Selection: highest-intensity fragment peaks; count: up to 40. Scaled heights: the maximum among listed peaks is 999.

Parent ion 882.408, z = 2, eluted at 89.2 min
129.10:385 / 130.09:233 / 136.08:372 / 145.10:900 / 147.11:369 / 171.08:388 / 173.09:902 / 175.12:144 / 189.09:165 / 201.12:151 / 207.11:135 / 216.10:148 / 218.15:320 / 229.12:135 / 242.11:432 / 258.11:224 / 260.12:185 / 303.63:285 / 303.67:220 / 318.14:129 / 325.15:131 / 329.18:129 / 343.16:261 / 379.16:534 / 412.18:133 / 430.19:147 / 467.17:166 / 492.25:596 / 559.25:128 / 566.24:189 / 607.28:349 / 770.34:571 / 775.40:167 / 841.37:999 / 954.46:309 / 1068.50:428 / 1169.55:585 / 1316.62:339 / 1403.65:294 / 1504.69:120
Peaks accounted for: no assignments
Plausible peptides: no peptide assigned
Observed mass: 1762.801 Da

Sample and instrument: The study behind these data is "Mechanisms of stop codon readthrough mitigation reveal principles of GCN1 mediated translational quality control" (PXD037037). Species listed for the study: Caenorhabditis elegans and Homo sapiens. Proteins were cut into peptides with trypsin. Acquisition details: instrument Q Exactive HF, fragmentation HCD.